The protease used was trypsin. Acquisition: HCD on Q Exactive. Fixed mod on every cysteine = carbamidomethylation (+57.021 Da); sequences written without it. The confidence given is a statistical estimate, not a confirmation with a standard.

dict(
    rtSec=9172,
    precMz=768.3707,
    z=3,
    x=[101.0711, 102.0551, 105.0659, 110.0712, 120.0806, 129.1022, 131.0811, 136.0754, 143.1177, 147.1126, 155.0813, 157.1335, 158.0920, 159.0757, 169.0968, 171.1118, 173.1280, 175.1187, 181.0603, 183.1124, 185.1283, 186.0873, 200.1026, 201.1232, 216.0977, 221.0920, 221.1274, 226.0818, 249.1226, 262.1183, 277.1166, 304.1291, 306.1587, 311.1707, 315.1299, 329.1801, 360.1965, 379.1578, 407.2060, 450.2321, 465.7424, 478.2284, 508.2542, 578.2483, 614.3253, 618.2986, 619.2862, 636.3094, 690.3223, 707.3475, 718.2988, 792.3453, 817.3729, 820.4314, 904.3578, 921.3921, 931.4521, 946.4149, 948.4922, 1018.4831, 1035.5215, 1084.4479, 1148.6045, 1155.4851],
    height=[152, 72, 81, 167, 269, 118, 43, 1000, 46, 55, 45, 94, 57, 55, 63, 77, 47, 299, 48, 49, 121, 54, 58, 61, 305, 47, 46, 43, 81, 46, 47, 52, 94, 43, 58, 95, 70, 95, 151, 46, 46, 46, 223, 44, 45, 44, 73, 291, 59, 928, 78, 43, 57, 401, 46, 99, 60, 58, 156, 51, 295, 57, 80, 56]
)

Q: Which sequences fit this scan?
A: ASYGVEDAQYAISQLAQTTMR, probability 99%

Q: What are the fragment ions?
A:
* 101.07 = imm(Q)
* 102.06 = imm(E)
* 131.08 = a2
* 136.08 = imm(Y)
* 157.13 = int AI-CO
* 158.09 = y1-NH3
* 159.08 = b2
* 173.13 = int IS-CO
* 175.12 = y1
* 183.11 = int IS-H2O
* 185.13 = int AI
* 200.10 = int AQ
* 201.12 = int IS
* 216.10 = int SQ
* 221.09 = int YG
* 304.13 = b3-H2O
* 306.16 = y2
* 311.17 = int ISQ-H2O
* 315.13 = int DAQ
* 329.18 = int ISQ
* 379.16 = b4
* 407.21 = y3
* 450.23 = a5
* 465.74 = y8-H2O^2
* 478.23 = b5
* 508.25 = y4
* 618.30 = y5-H2O
* 619.29 = y5-NH3
* 636.31 = y5
* 690.32 = y6-NH3
* 707.35 = y6
* 820.43 = y7
* 904.36 = b9-NH3
* 921.39 = b9
* 948.49 = y8
* 1035.52 = y9
* 1084.45 = b10
* 1148.60 = y10
* 1155.49 = b11

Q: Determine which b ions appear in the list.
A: b2, b4, b5, b9, b10 and b11.

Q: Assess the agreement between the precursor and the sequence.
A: The theoretical m/z is 768.3706, which gives an error of +0.1 ppm.